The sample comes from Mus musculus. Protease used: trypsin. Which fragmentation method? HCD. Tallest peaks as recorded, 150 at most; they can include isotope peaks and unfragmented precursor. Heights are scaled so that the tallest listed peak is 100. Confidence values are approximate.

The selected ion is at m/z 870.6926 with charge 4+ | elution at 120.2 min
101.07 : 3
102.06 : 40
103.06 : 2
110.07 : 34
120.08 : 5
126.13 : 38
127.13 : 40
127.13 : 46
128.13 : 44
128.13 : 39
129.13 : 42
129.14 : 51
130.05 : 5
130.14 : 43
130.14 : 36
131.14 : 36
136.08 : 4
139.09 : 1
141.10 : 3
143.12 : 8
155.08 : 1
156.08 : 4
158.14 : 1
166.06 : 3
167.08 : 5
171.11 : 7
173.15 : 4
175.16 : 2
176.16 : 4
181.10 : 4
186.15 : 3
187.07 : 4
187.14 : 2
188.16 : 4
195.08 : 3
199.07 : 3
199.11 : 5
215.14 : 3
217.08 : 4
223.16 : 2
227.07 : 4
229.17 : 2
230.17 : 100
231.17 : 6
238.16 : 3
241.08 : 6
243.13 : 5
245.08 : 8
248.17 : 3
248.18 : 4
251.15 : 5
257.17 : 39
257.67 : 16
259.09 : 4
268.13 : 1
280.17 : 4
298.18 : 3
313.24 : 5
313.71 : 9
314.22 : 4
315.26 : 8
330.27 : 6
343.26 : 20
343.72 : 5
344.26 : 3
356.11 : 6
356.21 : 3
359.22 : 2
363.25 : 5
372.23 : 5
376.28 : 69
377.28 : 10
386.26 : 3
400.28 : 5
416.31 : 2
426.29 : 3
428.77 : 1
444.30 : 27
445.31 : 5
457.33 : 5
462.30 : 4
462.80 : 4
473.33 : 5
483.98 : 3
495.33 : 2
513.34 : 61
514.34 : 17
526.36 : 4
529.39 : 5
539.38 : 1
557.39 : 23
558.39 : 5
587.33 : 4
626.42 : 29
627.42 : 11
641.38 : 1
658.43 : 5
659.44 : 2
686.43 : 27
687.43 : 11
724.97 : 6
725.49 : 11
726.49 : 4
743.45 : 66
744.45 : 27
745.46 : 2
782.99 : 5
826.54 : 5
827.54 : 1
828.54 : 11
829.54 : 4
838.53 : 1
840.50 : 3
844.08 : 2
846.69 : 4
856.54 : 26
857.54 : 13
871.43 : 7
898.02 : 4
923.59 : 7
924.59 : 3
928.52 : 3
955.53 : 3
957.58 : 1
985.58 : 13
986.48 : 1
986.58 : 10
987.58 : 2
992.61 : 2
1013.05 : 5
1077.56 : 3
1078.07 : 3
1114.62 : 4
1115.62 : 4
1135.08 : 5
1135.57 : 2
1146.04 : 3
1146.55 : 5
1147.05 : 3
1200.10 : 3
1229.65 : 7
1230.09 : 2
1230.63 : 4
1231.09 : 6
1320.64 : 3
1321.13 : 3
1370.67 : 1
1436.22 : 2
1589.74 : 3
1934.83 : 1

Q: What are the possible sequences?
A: {"[+229.1629]-LTLEGLEEDEDDDDDK[+229.1629]VS[+79.9663]PTVLHK[+229.1629]": "99%"}

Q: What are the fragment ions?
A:
immonium E	102.06
immonium E isotope	103.06
immonium H	110.07
reporter	126.13
reporter	127.13
reporter	127.13
reporter	128.13
reporter	128.13
reporter	129.13
reporter	129.14
reporter	130.14
reporter	130.14
reporter	131.14
internal-GL-CO	143.12
internal-GL	171.11
internal-PT-H2O	181.10
internal-EG	187.07
internal-TL-CO	187.14
internal-PT	199.11
internal-TL	215.14
internal-ED-CO	217.08
internal-LH-CO	223.16
internal-ED-H2O	227.07
intact tag	230.17
intact tag isotope	231.17
internal-EE-H2O	241.08
internal-LE	243.13
internal-ED	245.08
internal-LH	251.15
y2 2+	257.17
y2 2+ isotope	257.67
internal-EE	259.09
internal-PTV-H2O	280.17
internal-PTV	298.18
y3 2+	313.71
y3 2+ isotope	314.22
a1	315.26
b1	343.26
b1 isotope	344.26
y4 2+	363.25
y1	376.28
y1 isotope	377.28
a2	416.31
b2-H2O	426.29
b2	444.30
b2 isotope	445.31
internal-K[+229.1629]V	457.33
y6 2+	462.30
y6 2+ isotope	462.80
y2-H2O	495.33
y2	513.34
y2 isotope	514.34
a3	529.39
b3-H2O	539.38
b3	557.39
b3 isotope	558.39
y3	626.42
y3 isotope	627.42
a4	658.43
a4 isotope	659.44
b4	686.43
b4 isotope	687.43
y9-H3PO4 2+	724.97
y4	725.49
y4 isotope	726.49
b5	743.45
b5 isotope	744.45
b5 2nd isotope	745.46
y5	826.54
y5 isotope	827.54
a6	828.54
a6 isotope	829.54
b6-H2O	838.53
b6	856.54
b6 isotope	857.54
y6	923.59
y6 isotope	924.59
a7	957.58
b7	985.58
b7 isotope	986.58
b7 2nd isotope	987.58
y7-H3PO4	992.61
b8	1114.62
b8 isotope	1115.62
b16 2+	1146.04
b16 2+ isotope	1146.55
b16 2+ 2nd isotope	1147.05
b9	1229.65
b18-H3PO4 2+	1230.09

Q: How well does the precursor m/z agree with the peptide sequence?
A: theoretical_mz=870.6876; error=+5.8 ppm.

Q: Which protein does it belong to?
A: Glycerophosphocholine phosphodiesterase GPCPD1 (Gpcpd1, Q8C0L9), residues 161 to 184.

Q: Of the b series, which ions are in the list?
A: b1, b2, b3, b4, b5, b6, b7, b8, b9 and b16.